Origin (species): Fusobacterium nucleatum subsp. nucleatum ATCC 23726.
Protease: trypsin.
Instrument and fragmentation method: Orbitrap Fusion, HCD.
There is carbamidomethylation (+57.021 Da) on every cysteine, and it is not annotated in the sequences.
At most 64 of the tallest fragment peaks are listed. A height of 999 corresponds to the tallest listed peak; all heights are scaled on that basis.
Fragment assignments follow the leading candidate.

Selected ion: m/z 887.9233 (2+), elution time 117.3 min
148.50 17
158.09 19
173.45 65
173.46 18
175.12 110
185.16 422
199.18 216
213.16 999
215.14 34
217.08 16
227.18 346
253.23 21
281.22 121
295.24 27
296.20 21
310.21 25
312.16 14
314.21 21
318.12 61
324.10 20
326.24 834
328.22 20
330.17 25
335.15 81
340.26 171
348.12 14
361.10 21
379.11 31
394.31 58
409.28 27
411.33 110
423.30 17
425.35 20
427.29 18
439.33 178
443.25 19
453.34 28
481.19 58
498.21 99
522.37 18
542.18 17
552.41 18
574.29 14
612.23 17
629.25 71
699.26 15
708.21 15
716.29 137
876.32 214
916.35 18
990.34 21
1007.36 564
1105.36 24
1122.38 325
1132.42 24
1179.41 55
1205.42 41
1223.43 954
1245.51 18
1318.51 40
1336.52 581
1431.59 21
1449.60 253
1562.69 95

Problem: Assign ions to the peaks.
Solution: 158.09 y1-NH3, 175.12 y1, 185.16 a2, 199.18 internal LL-CO, 213.16 b2, 215.14 internal IT, 217.08 internal TD, 227.18 internal LL, 310.21 internal LIT-H2O, 312.16 internal ITD-H2O, 318.12 y2-NH3, 324.10 internal YC, 326.24 b3, 328.22 internal LIT, 330.17 internal ITD, 335.15 y2, 340.26 internal LLL, 348.12 internal TDM, 361.10 internal MCS-H2O, 379.11 internal MCS, 411.33 a4, 439.33 b4, 443.25 internal LITD, 453.34 internal LLLI, 481.19 y3-NH3, 498.21 y3, 542.18 internal CSMY, 552.41 b5, 612.23 y9++, 629.25 y4, 699.26 y5-NH3, 716.29 y5, 876.32 y6, 990.34 y7-NH3, 1007.36 y7, 1105.36 y8-NH3, 1122.38 y8, 1205.42 y9-H2O, 1223.43 y9, 1318.51 y10-H2O, 1336.52 y10, 1431.59 y11-H2O, 1449.60 y11, 1562.69 y12

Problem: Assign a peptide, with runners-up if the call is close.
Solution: VLLLITDMCSMYCR, 99%